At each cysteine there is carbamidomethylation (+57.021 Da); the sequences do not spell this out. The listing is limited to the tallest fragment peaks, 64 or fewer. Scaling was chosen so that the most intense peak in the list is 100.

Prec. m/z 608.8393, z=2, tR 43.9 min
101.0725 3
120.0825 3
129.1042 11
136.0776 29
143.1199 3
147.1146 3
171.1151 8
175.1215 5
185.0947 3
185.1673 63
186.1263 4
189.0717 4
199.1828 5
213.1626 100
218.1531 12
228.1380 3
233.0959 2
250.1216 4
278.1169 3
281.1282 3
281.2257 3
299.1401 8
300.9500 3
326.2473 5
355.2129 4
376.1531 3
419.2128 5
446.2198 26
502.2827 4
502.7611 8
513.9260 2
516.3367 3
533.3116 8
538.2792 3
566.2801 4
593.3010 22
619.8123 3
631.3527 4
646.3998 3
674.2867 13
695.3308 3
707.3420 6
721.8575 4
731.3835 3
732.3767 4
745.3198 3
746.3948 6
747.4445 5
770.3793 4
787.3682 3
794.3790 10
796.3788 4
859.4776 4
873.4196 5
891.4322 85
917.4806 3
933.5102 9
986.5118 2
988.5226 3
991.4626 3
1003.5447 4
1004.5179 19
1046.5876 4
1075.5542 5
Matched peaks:
y(1) 147.1146
y(2) 218.1531
y(5) 593.3010
y(6) 707.3420
y(7) 794.3790
y(8) 891.4322
y(8)^2+ 446.2198
y(9) 1004.5179
y(9)^2+ 502.7611
b(2) 213.1626
b(3) 326.2473
y(1)-18 129.1042
y(8)-18 873.4196
y(9)-18 986.5118
a(2) 185.1673
internal-PS 185.0947
internal-PSN-18 281.1282
internal-PSN 299.1401
internal-PYD 376.1531
internal-PSNPYD 674.2867
imm. Y 136.0776
Ranking:
1. IVIPSNPYDAK [99%]
Modifications: none
Formula: C56H89N13O17
Bond coverage: 7 of 10
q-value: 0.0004
Measured neutral mass: 1215.664 Da
Probably co-isolated: VALGETIGTTVR (2+), giving b(2) 171.1151, y(1) 175.1215, y(5) 533.3116, y(6) 646.3998, y(7) 747.4445, y(9) 933.5102

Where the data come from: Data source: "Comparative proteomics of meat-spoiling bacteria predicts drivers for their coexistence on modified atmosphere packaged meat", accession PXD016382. Sample details: material: bacterial cells; medium: meat simulation medium; time: exponential growth phase. Enzymatic digestion was performed using trypsin. Instrument: Q Exactive HF-X, HCD.